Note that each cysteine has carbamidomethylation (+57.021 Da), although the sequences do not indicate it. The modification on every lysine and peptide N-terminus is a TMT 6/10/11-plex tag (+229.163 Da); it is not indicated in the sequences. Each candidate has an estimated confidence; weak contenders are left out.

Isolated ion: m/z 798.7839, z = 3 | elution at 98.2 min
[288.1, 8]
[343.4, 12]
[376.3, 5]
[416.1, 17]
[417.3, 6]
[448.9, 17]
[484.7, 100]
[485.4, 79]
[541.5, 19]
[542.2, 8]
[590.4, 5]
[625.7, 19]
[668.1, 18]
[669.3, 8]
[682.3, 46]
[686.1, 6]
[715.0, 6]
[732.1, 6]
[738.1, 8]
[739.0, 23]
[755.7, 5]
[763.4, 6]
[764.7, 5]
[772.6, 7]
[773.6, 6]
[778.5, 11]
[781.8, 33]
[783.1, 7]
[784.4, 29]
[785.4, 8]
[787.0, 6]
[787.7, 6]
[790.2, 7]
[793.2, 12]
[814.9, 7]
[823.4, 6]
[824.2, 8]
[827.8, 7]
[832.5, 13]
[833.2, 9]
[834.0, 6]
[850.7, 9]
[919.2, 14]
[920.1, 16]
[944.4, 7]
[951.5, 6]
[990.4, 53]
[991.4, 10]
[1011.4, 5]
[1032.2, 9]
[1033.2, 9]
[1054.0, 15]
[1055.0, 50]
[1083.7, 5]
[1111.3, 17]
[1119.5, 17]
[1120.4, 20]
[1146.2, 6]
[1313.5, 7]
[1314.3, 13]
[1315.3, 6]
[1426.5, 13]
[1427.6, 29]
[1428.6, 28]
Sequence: GELRPADLPAIISTWQELR - 0.99
Theoretical neutral mass: 2393.3270 Da
Explained intensity: 47%
Protein: Serine--tRNA ligase, mitochondrial (Sars2, Q9JJL8)
Observed mass: 2393.330 Da
Marked peaks:
- 288.1: y(2)
- 343.4: b(4)²⁺
- 416.1: b(2)
- 484.7: b(7)²⁺
- 541.5: b(8)²⁺
- 625.7: b(10)²⁺
- 668.1: b(4)-NH3
- 669.3: b(4)-NH3 iso1
- 682.3: b(11)²⁺
- 781.8: b(13)²⁺
- 823.4: b(14)-H2O²⁺
- 832.5: b(14)²⁺ or y(6)
- 919.2: y(7)
- 951.5: b(7)-NH3
- 990.4: y(17)²⁺
- 1032.2: y(8)
- 1054.0: b(17)²⁺
- 1055.0: y(18)²⁺
- 1313.5: y(11)
- 1426.5: y(12)

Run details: The sample was sourced from Mus musculus. Proteolytic enzyme: trypsin. The fragmentation method was CID. Fragment m/z values are accurate only to about 0.5.